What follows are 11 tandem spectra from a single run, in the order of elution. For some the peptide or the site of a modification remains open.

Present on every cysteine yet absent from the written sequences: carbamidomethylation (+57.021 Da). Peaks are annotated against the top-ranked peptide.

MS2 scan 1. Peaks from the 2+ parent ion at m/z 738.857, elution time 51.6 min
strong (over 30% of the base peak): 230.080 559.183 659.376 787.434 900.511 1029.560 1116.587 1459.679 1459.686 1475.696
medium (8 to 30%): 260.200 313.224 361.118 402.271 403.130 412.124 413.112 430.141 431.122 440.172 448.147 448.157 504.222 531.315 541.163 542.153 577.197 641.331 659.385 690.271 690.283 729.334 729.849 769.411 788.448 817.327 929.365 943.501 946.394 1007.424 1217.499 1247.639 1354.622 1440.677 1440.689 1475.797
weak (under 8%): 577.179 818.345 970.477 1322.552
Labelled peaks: 260.20 (y2 +IK); 402.27 (y4 +AA); 531.32 (y5 +E); 659.38 (y6 +Q); 787.43 (y7 +Q); 900.51 (y8 +I); 1029.56 (y9 +E); 1116.59 (y10 +S); 1247.64 (y11 +M); 230.08 (b2 +DN); 361.12 (b3 +M); 448.15 (b4 +S); 577.20 (b5 +E); 690.27 (b6 +I); 818.35 (b7 +Q); 946.39 (b8 +Q); 1217.50 (b11 +EAA); 313.22 (y3-H2O); 769.41 (y7-H2O); 430.14 (b4-H2O); 431.12 (b4-NH3); 559.18 (b5-H2O); 929.37 (b8-NH3); 729.85 (parent-H2O(2+))
Best match: DNMSEIQQEAAIK
Posterior probability: 0.99

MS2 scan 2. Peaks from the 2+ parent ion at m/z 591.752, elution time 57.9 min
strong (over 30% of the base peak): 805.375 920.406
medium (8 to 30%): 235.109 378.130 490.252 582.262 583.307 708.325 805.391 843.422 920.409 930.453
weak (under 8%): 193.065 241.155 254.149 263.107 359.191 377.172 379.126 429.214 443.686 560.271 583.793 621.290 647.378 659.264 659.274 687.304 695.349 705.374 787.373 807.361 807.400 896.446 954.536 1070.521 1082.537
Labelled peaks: 377.17 (y3 +DDK); 490.25 (y4 +L); 621.29 (y5 +M); 708.33 (y6 +S); 805.38 (y7 +P); 920.41 (y8 +D); 263.11 (b2 +DF); 378.13 (b3 +D); 787.37 (y7-H2O); 235.11 (a2); 659.27 (internal PSMLDD)
Best match: DFDPSMLDDK
Posterior probability: 0.99

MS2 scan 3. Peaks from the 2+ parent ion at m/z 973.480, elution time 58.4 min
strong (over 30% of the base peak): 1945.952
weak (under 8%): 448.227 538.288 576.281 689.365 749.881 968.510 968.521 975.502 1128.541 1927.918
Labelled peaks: 538.29 (y4); 968.52 (y8); 1128.54 (y9 +C); 749.88 (y12(2+) +QLE); 448.23 (b5); 576.28 (b6 +Q); 689.37 (b7 +L); 1945.95 (parent)
Best match: AGGYVQLECPPHVVEYK
Posterior probability: 0.90

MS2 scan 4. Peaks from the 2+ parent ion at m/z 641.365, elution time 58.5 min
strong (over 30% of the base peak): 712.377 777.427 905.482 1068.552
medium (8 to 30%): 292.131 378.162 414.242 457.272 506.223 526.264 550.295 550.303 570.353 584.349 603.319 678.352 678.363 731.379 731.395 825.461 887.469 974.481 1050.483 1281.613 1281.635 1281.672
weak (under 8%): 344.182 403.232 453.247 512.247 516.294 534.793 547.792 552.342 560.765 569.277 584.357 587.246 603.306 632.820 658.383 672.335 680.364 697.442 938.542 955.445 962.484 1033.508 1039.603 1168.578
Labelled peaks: 712.38 (y7); 825.46 (y8 +L); 938.54 (y9 +L); 1039.60 (y10 +T); 344.18 (b3 +LET); 457.27 (b4 +L); 570.35 (b5 +L); 552.34 (b5-H2O)
Best match: LETLLPNATPGR
Posterior probability: 0.90
Probable co-eluting peptide: DVYQVQFVER, charge 2, m/z 641.83; its peaks: 403.23 (y3); 506.22 (b4); 550.30 (y4); 678.36 (y5); 777.43 (y6); 905.48 (y7); 1068.55 (y8)

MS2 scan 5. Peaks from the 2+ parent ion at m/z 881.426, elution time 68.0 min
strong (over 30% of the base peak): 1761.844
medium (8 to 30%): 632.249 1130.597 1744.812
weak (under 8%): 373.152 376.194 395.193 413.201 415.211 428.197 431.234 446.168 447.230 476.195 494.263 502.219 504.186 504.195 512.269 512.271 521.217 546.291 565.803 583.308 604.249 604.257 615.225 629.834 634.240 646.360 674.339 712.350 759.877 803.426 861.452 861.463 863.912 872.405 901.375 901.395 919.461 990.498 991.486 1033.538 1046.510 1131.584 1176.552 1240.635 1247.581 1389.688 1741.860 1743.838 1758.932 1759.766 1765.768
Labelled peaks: 376.19 (y4); 447.23 (y5 +A); 861.46 (y9); 431.23 (y9(2+)); 1033.54 (y11 +TA); 1130.60 (y12 +P); 565.80 (y12(2+)); 629.83 (y13(2+) +Q); 1389.69 (y14 +M); 759.88 (y15(2+) +E); 373.15 (b3 +WGE); 504.20 (b4 +M); 632.25 (b5 +Q); 901.40 (b8 +PTA); 1240.64 (y13-H2O); 615.23 (b5-NH3); 476.20 (a4); 604.26 (a5); 872.41 (parent-H2O(2+)); 1761.84 (parent); 446.17 (internal GEMQ)
Best match: WGEMQPTAPVFAAGGSR
Posterior probability: 0.99

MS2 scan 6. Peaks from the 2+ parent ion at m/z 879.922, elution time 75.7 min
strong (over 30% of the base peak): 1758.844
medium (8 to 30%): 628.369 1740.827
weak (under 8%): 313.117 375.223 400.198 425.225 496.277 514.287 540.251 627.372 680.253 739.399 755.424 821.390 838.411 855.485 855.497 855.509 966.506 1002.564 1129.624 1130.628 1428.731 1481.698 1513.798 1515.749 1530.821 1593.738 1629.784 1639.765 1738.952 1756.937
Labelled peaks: 425.23 (y3 +FMK); 540.25 (y4 +D); 838.41 (y7 +NLA); 966.51 (y8 +K); 1428.73 (y12); 1515.75 (y13 +S); 1629.78 (y14 +N); 680.25 (b6); 1481.70 (b13); 821.39 (y7-NH3); 313.12 (b3-H2O); 1758.84 (parent)
Best match: ENSYADIKNLADFMK
Posterior probability: 0.90
Probable co-eluting peptide: IITEGLQFVQPGVEVK, charge 2, m/z 879.00; its peaks: 375.22 (y3); 514.29 (b5); 627.37 (b6); 628.37 (y6); 855.50 (y8); 1002.56 (y9); 1129.62 (b10); 1130.63 (y10); 1530.82 (y14)

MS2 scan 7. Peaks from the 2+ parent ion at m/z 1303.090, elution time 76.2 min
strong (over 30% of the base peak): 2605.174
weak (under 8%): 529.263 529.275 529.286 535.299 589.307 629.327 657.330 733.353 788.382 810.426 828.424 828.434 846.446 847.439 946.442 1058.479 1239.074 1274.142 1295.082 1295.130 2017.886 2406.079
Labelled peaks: 529.28 (y5); 657.33 (y7 +GA); 788.38 (y8 +M); 946.44 (y10 +AS); 1058.48 (y21(2+)); 589.31 (b6); 733.35 (b8 +GS); 846.45 (b9 +L); 828.42 (b9-H2O); 2605.17 (parent)
Best match: SLSMAVGSLPDDDEEIASMGAPGAER
Posterior probability: 0.90

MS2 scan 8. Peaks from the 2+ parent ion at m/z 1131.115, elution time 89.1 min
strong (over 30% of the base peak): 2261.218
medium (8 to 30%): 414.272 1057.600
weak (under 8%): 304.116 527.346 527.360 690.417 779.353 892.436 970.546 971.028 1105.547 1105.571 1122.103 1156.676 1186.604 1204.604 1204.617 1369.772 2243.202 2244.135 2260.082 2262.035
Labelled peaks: 414.27 (y4); 527.36 (y5 +I); 690.42 (y6 +Y); 1057.60 (y10); 1156.68 (y11 +V); 1369.77 (y13 +NV); 779.35 (b8); 892.44 (b9 +I); 1105.55 (b11 +NV); 1204.62 (b12 +V); 1186.60 (b12-H2O); 1122.10 (parent-H2O(2+)); 2261.22 (parent)
Best match: LAGSSSEFINVVPGNVYIPLGK
Posterior probability: 0.90

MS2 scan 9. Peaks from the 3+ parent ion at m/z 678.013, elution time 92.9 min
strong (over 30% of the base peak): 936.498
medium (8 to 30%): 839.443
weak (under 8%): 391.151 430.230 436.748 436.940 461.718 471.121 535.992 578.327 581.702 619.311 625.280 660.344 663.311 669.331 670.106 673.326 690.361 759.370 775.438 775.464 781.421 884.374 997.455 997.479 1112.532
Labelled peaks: 669.33 (y5); 839.44 (y7 +GL); 936.50 (y8 +P); 619.31 (b5); 997.46 (b9); 673.33 (b6-NH3); 759.37 (b7-H2O)
Best match: YDLNLASYGVPGLTFM(ox)VR
Posterior probability: 0.90

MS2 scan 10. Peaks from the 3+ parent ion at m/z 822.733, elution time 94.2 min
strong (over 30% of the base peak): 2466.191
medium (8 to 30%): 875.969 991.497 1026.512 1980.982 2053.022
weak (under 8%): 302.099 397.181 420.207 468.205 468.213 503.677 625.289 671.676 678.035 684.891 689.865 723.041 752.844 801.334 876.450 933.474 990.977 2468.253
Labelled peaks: 875.97 (y15(2+)); 933.47 (y16(2+) +D); 1980.98 (y17 +D); 990.98 (y17(2+)); 1026.51 (y18(2+) +A); 302.10 (b3 +EGD); 468.21 (b5-H2O); 2466.19 (parent)
Best match: EGDIADDPYIHYAASIQALFEK
Posterior probability: 0.60

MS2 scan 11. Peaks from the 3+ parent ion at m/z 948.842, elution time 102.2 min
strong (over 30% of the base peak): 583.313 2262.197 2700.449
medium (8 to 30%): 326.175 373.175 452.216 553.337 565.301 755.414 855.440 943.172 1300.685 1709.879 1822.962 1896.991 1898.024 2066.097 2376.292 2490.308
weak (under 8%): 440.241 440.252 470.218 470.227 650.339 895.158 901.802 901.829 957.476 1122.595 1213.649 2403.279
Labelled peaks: 957.48 (y8); 1709.88 (y15); 855.44 (y15(2+)); 1822.96 (y16 +I); 2066.10 (y19 +SGV); 2262.20 (y21 +PV); 2490.31 (y23 +DL); 2700.45 (y25 +PI); 470.23 (b5); 583.31 (b6 +L); 1122.60 (y21-H2O(2+)); 452.22 (b5-H2O); 565.30 (b6-H2O); 943.17 (parent-NH3(3+)); 326.18 (internal PID); 440.25 (internal PVSGV); 553.34 (internal PVSGVI)
Best match: GSPIDLPVSGVIPGWVEALQLM(ox)HVGEK
Posterior probability: 0.90

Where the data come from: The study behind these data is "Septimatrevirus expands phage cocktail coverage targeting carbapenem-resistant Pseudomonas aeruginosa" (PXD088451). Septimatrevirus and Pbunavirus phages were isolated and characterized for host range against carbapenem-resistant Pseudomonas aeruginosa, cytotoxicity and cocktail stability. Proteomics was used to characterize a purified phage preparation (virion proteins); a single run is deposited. Proteins were subjected to digestion with trypsin. MS used: timsTOF HT.